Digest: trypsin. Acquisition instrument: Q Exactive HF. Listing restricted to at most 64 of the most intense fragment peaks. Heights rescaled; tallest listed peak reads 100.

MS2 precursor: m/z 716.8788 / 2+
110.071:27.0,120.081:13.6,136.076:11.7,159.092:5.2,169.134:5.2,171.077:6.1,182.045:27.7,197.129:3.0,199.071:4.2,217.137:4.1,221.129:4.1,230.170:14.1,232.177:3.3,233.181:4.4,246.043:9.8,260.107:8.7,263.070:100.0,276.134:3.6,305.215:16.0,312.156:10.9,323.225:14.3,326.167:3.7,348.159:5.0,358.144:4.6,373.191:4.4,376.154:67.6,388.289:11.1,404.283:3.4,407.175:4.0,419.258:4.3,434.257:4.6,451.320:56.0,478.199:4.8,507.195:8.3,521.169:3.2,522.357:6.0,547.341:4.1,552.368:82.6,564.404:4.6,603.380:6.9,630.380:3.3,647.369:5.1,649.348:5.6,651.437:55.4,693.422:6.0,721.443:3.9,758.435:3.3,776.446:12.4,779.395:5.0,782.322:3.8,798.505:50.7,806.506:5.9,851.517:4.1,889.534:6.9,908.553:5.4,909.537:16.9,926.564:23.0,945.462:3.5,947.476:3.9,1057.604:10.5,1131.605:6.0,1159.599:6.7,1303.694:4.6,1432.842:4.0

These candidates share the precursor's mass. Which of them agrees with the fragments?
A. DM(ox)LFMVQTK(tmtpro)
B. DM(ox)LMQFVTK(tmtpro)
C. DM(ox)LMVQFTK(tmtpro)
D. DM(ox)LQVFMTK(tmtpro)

Option B: DM(ox)LMQFVTK(tmtpro). The matched b and y ions number 5 for A, 10 for B, 7 for C and 5 for D.

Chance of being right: 0.99
Peak labels:
b2 263.070
y2 552.368
b3 376.154
y1 451.320
y3 651.437
y4 798.505
y5 926.564
y5-NH3 909.537
tag ion 305.215
imm(F) 120.081
b3-CH4SO 312.156
y6 1057.604
internal MQ 260.107
b4 507.195
y5-H2O 908.553
a3 348.159
b3-H2O 358.144
internal LMQ 373.191
b2-CH4SO 199.071
internal MQF 407.175
b6 782.322
internal QF 276.134